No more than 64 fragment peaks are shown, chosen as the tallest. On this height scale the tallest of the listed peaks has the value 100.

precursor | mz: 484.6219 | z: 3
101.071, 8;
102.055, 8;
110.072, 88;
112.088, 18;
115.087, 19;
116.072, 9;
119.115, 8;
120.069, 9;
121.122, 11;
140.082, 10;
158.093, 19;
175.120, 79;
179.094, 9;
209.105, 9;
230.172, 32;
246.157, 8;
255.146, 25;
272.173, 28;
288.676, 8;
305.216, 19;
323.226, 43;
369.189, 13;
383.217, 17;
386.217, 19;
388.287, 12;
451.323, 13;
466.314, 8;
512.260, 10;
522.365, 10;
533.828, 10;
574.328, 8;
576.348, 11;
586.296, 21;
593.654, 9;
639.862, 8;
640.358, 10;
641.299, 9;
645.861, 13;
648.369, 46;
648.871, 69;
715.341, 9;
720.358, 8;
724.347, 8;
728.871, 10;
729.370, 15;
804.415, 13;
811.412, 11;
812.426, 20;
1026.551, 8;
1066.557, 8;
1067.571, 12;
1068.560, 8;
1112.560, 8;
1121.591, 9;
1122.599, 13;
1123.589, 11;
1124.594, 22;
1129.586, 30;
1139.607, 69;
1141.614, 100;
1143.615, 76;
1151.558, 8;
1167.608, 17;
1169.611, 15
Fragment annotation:
y1 175.120
y2 272.173
y3 386.217
y5 586.296
y6 715.341
b4++ 533.828
y1-NH3 158.093
y2-NH3 255.146
y3-NH3 369.189
immonium E 102.055
immonium R-NH3 112.088
cleaved tag 305.216
Proposed peptides:
  [+304.2071]-K[+304.2071]EAENPR: very high
Calculated mass: 1450.8389 Da
Error: +3.4 ppm
Matched intensity: 21%
Cleavages seen: 5 of 6
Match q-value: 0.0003
Observed mass: 1450.844 Da

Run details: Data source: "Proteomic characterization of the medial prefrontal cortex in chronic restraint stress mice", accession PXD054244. Source organism: Mus musculus. Experimental condition: material: medial prefrontal cortex. The proteins underwent trypsin digestion. The instrument used was Orbitrap Fusion Lumos.